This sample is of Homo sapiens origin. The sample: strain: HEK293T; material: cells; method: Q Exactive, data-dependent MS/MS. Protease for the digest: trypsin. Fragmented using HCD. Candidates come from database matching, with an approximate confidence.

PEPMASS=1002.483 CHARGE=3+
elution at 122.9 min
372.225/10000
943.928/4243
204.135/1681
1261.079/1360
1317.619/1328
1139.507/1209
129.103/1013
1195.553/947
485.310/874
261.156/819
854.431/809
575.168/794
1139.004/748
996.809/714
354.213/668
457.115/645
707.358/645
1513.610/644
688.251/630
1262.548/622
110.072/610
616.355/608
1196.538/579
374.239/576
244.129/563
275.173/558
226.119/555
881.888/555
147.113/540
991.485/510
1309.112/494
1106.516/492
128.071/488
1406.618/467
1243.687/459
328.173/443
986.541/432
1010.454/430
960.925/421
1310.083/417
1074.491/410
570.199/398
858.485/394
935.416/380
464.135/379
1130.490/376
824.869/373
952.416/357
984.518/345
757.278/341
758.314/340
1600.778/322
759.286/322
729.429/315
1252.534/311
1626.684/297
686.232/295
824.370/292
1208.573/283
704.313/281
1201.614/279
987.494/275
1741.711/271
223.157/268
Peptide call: GRGGPPGQFHDNAN[+0.9840]GGQNGTVQEIMIPAGK, fairly confident; else GRGGPPGQFHDN[+0.9840]ANGGQNGTVQEIMIPAGK, doubtful; else GRGGPPGQFHDNANGGQN[+0.9840]GTVQEIMIPAGK, doubtful
Too few site-determining ions to place the modification firmly.
PTMs: deamidation on N14; Calculated monoisotopic mass: 3004.4210 Da; Share of listed intensity explained: 66%; Backbone bonds with an ion: 18 of 29; From protein: Far upstream element-binding protein 2 (KHSRP, Q92945); Location: 215-244; Measured neutral mass: 3004.427 Da; Order not shown by the fragments: G1-G4, P5-Q8, N12-N14, G15-Q17, G19-T20
Ion assignments for the first candidate: 372.23 y4+ | 204.14 y2+ | 1261.08 b25++ | 1317.62 b26++ | 1139.51 b23++ iso1 | 129.10 y1-H2O+ | 1195.55 b24++ | 485.31 y5+ | 854.43 b9+ | 1139.00 b23++ | 996.81 parent-NH3+++ | 354.21 y4-H2O+ | 707.36 b8+ | 110.07 imm H | 616.36 y6+ | 275.17 y3+ | 226.12 int. PAG | 881.89 b18++ | 147.11 y1+ | 991.49 b10+ | 1309.11 b26-NH3++ | 1106.52 b11+ | 1406.62 b14+ | 1243.69 y12+ | 328.17 b4+ | 986.54 y9+ | 1010.45 b21++ | 960.93 b20++ | 1074.49 b22++ | 858.49 y8+ | 1130.49 b23-NH3++ | 824.87 b17++ | 952.42 b20-NH3++ | 729.43 y7+ | 1252.53 b25-NH3++